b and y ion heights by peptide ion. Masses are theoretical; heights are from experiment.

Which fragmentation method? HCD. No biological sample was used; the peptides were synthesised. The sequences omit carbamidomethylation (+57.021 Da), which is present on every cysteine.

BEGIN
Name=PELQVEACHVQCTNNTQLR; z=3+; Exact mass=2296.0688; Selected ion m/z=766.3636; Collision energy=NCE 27
175.1190 (int. 0.050) <y1>
227.1026 (int. 0.690) <b2>
340.1867 (int. 0.190) <b3>
468.2453 (int. 0.180) <b4>
532.7451 (int. 0.200) <b9^2>
567.3137 (int. 0.060) <b5>
582.2793 (int. 0.050) <b10^2>
646.3086 (int. 0.160) <b11^2>
685.8333 (int. 0.140) <y11^2>
745.3951 (int. 0.050) <y6>
801.3672 (int. 0.140) <y13^2>
846.4428 (int. 0.050) <y7>
865.8885 (int. 0.410) <y14^2>
915.4227 (int. 0.840) <y15^2>
979.4520 (int. 0.530) <y16^2>
1006.4734 (int. 0.250) <y8>
1035.9940 (int. 1.000) <y17^2>
1100.5153 (int. 0.470) <y18^2>
1134.5320 (int. 0.340) <y9>
1233.6005 (int. 0.150) <y10>
END

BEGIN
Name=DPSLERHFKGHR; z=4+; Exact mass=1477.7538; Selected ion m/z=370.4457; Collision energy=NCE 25
156.5926 (int. 0.010) <y2^2>
175.1190 (int. 0.110) <y1>
213.0870 (int. 0.040) <b2>
249.1508 (int. 0.010) <y4^2>
300.1190 (int. 0.010) <b3>
312.1779 (int. 0.020) <y2>
313.1791 (int. 0.040) <y7^3>
322.6850 (int. 0.060) <y5^2>
356.1933 (int. 0.070) <y8^3>
369.1993 (int. 0.160) <y3>
391.2144 (int. 0.030) <y6^2>
393.8880 (int. 0.140) <y9^3>
422.8987 (int. 1.000) <y10^3>
455.2496 (int. 0.400) <y11^3>
469.2650 (int. 0.030) <y7^2>
497.2943 (int. 0.040) <y4>
533.7863 (int. 0.070) <y8^2>
590.3283 (int. 0.040) <y9^2>
633.8444 (int. 0.080) <y10^2>
END

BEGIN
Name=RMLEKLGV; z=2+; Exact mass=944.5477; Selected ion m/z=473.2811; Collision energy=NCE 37
118.0863 (int. 0.190) <y1>
175.1077 (int. 0.300) <y2>
288.1489 (int. 0.050) <b2>
386.2309 (int. 0.260) <b6^2>
401.2329 (int. 0.240) <b3>
414.7416 (int. 0.110) <b7^2>
530.2755 (int. 0.650) <b4>
658.3705 (int. 1.000) <b5>
771.4545 (int. 0.070) <b6>
END

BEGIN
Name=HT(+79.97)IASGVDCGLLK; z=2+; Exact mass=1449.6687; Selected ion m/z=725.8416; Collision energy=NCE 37
147.1128 (int. 0.930) <y1>
260.1969 (int. 0.830) <y2>
319.0802 (int. 0.650) <b2>
373.2809 (int. 0.150) <y3>
430.3024 (int. 0.400) <y4>
432.1643 (int. 0.200) <b3>
503.2014 (int. 0.210) <b4>
590.2334 (int. 0.130) <b5>
590.3331 (int. 1.000) <y5>
647.2549 (int. 0.200) <b6>
705.3600 (int. 0.390) <y6>
746.3233 (int. 0.160) <b7>
804.4284 (int. 0.180) <y7>
861.4499 (int. 0.260) <y8>
948.4819 (int. 0.700) <y9>
1019.5190 (int. 0.890) <y10>
1078.4023 (int. 0.230) <b10>
1132.6030 (int. 0.470) <y11>
END

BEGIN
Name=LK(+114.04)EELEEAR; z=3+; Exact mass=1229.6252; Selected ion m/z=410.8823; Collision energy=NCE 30
175.1190 (int. 0.320) <y1>
243.1396 (int. 0.060) <b3^2>
246.1561 (int. 0.430) <y2>
307.6609 (int. 0.020) <b4^2>
356.2292 (int. 0.100) <b2>
375.1987 (int. 0.830) <y3>
485.2718 (int. 0.140) <b3>
493.2455 (int. 0.030) <b7^2>
504.2412 (int. 1.000) <y4>
614.3144 (int. 0.310) <b4>
617.3253 (int. 0.170) <y5>
727.3985 (int. 0.120) <b5>
746.3679 (int. 0.040) <y6>
875.4105 (int. 0.060) <y7>
END

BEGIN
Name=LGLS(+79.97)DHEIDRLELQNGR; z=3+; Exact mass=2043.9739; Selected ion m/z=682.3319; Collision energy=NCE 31
171.1128 (int. 0.100) <b2>
175.1190 (int. 0.090) <y1>
474.2419 (int. 0.050) <y4>
493.2805 (int. 0.230) <y8^2>
550.7940 (int. 0.130) <y9^2>
587.3260 (int. 0.190) <y5>
607.3360 (int. 0.330) <y10^2>
671.8573 (int. 0.500) <y11^2>
716.3686 (int. 0.090) <y6>
740.3868 (int. 1.000) <y12^2>
797.9003 (int. 0.290) <y13^2>
829.4526 (int. 0.110) <y7>
881.3994 (int. 0.120) <y14^2>
966.4522 (int. 0.090) <y16^2>
985.5538 (int. 0.090) <y8>
END

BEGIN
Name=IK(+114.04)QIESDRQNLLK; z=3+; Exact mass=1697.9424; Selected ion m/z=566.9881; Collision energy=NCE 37
147.1128 (int. 1.000) <y1>
260.1969 (int. 0.420) <y2>
356.2292 (int. 0.170) <b2>
484.2878 (int. 0.360) <b3>
551.7962 (int. 0.170) <y9^2>
597.3719 (int. 0.120) <b4>
608.3383 (int. 0.260) <y10^2>
663.8417 (int. 0.720) <b10^2>
672.3675 (int. 0.460) <y11^2>
793.4365 (int. 0.230) <y12^2>
928.4734 (int. 0.150) <b7>
973.5425 (int. 0.270) <y8>
1102.5851 (int. 0.580) <y9>
1215.6692 (int. 0.340) <y10>
END

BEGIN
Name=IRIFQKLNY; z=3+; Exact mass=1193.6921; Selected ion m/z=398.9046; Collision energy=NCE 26
182.0812 (int. 1.000) <y1>
270.1924 (int. 0.200) <b2>
296.1241 (int. 0.040) <y2>
383.2765 (int. 0.330) <b3>
393.7529 (int. 0.040) <b6^2>
409.2082 (int. 0.030) <y3>
450.2949 (int. 0.210) <b7^2>
507.3164 (int. 0.420) <b8^2>
530.3449 (int. 0.230) <b4>
537.3031 (int. 0.240) <y4>
541.3113 (int. 0.170) <y8^2>
658.4035 (int. 0.410) <b5>
665.3617 (int. 0.210) <y5>
786.4985 (int. 0.060) <b6>
END

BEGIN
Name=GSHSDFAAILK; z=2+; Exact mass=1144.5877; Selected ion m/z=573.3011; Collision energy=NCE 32
145.0608 (int. 0.020) <b2>
147.1128 (int. 0.670) <y1>
260.1969 (int. 0.730) <y2>
282.1197 (int. 0.330) <b3>
351.6457 (int. 0.020) <b7^2>
369.1517 (int. 0.130) <b4>
373.2809 (int. 0.150) <y3>
387.1643 (int. 0.080) <b8^2>
443.7063 (int. 0.020) <b9^2>
444.3181 (int. 0.080) <y4>
484.1786 (int. 0.140) <b5>
501.2744 (int. 0.870) <y9^2>
515.3552 (int. 0.070) <y5>
544.7904 (int. 0.120) <y10^2>
631.2471 (int. 0.100) <b6>
662.4236 (int. 0.150) <y6>
702.2842 (int. 0.260) <b7>
773.3213 (int. 1.000) <b8>
777.4505 (int. 0.230) <y7>
864.4825 (int. 0.730) <y8>
886.4053 (int. 0.550) <b9>
999.4894 (int. 0.080) <b10>
1001.5414 (int. 0.040) <y9>
END

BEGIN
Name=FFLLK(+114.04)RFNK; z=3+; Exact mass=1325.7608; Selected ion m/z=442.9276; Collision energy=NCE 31
147.1128 (int. 0.430) <y1>
261.1557 (int. 0.300) <y2>
295.1441 (int. 0.160) <b2>
460.2793 (int. 0.590) <b6^2>
516.8193 (int. 1.000) <y7^2>
564.3253 (int. 0.170) <y4>
590.3535 (int. 0.460) <y8^2>
806.4631 (int. 0.400) <y5>
919.5472 (int. 0.350) <y6>
END

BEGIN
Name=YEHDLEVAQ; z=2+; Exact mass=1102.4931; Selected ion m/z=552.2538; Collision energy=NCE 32
147.0764 (int. 0.750) <y1>
218.1135 (int. 0.350) <y2>
293.1132 (int. 0.030) <b2>
394.1665 (int. 0.060) <b6^2>
430.1721 (int. 0.130) <b3>
443.7007 (int. 0.040) <b7^2>
545.1990 (int. 0.350) <b4>
658.2831 (int. 0.330) <b5>
787.3257 (int. 1.000) <b6>
886.3941 (int. 0.580) <b7>
940.4371 (int. 0.020) <y8>
957.4312 (int. 0.310) <b8>
END

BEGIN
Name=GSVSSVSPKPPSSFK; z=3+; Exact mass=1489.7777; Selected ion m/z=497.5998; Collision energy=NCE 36
145.0608 (int. 0.130) <b2>
147.1128 (int. 0.170) <y1>
244.1292 (int. 0.030) <b3>
294.1812 (int. 0.080) <y2>
331.1612 (int. 0.010) <b4>
331.6790 (int. 0.060) <y6^2>
381.2133 (int. 0.040) <y3>
395.7265 (int. 0.040) <y7^2>
444.2529 (int. 0.090) <y8^2>
468.2453 (int. 0.040) <y4>
487.7689 (int. 0.240) <y9^2>
517.2617 (int. 0.020) <b6>
537.3031 (int. 0.030) <y10^2>
565.2980 (int. 0.120) <y5>
580.8192 (int. 0.090) <y11^2>
624.3351 (int. 0.280) <y12^2>
662.3508 (int. 1.000) <y6>
673.8694 (int. 0.010) <y13^2>
790.4457 (int. 0.070) <y7>
887.4985 (int. 0.320) <y8>
974.5306 (int. 0.230) <y9>
1073.5990 (int. 0.030) <y10>
1160.6310 (int. 0.010) <y11>
END